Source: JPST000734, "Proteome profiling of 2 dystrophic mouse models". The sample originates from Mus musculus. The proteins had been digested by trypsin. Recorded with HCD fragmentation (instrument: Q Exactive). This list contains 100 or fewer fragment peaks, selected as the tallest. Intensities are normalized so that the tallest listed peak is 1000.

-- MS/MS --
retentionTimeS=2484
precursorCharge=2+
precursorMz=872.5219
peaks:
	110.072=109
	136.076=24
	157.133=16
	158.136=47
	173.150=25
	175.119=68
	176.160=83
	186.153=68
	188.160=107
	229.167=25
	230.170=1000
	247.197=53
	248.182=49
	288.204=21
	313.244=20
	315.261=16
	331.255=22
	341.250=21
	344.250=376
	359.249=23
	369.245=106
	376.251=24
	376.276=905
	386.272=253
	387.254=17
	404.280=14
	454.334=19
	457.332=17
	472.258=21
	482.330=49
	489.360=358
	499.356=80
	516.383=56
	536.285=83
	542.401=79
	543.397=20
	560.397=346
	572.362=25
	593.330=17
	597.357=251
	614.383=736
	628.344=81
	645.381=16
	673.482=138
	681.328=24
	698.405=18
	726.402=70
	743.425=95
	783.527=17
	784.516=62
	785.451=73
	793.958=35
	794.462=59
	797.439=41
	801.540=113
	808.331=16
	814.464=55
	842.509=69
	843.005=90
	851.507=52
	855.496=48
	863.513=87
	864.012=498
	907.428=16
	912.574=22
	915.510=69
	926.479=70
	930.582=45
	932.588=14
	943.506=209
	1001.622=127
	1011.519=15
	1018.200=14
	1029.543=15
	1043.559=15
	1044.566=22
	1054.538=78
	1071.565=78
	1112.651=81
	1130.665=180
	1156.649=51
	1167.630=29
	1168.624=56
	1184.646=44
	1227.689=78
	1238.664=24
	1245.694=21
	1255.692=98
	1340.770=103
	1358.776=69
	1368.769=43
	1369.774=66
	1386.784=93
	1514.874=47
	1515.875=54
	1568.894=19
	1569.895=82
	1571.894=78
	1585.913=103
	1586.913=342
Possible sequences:
* [+229.1629]-RLDEAEQLALK[+229.1629] [50%]
* [+229.1629]-RLDEAEQIALK[+229.1629] [50%]
The I/L forms fit the peaks equally well.
Neutral mass: 1743.029 Da
Marked peaks for the leading candidate: tag ion (230.170); y1-NH3 (359.249); y1 (376.276); b1 (386.272); b6++ (472.258); b2-NH3 (482.330); y2 (489.360); b2 (499.356); b7++ (536.285); y3 (560.397); b3-NH3 (597.357); b3 (614.383); b9++ (628.344); y4 (673.482); b4-NH3 (726.402); b4 (743.425); y5-NH3 (784.516); b5-NH3 (797.439); y5 (801.540); b5 (814.464); parent-H2O++ (863.513); parent-NH3++ (864.012); y6-H2O (912.574); a6 (915.510); b6-NH3 (926.479); y6 (930.582); b6 (943.506); y7 (1001.622); b7-NH3 (1054.538); b7 (1071.565); y8-H2O (1112.651); y8 (1130.665); a8 (1156.649); b8-NH3 (1167.630); b8 (1184.646); y9-H2O (1227.689); b9-NH3 (1238.664); y9 (1245.694); b9 (1255.692); y10-H2O (1340.770); y10 (1358.776); b10 (1368.769); b10 M+1 (1369.774)